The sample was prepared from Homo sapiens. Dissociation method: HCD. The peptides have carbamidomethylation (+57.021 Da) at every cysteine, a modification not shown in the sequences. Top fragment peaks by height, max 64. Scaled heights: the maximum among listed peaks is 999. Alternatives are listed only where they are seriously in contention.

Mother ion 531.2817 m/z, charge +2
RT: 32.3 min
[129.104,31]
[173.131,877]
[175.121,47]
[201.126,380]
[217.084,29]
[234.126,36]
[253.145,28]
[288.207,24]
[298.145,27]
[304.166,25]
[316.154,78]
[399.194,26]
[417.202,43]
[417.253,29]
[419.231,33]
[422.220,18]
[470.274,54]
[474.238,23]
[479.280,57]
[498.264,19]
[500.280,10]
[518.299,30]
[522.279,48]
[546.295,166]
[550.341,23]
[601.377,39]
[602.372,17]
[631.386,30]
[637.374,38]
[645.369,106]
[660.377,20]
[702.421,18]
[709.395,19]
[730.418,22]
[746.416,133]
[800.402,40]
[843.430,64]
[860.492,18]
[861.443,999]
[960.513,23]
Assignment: TVDTVELER, probability 0.99
Monoisotopic mass: 1060.5401 Da; Precursor mass error: +8.3 ppm; Backbone bonds with an ion: 8 of 8; From protein: Mitochondrial-processing peptidase subunit alpha (PMPCA, Q10713); Residues: 418-426; Residues the ladder does not order: none
Interpreted peaks: 861.443 y7 | 173.131 a2 | 201.126 b2 | 546.295 y4 | 746.416 y6 | 645.369 y5 | 316.154 b3 | 843.430 y7-H2O | 522.279 prec-H2O²⁺ | 175.121 y1 | 417.202 b4 | 417.253 y3 | 217.084 DT internal | 298.145 b3-H2O | 399.194 b4-H2O | 304.166 y2 | 960.513 y8 | 498.264 b5-H2O | 422.220 y7-H2O²⁺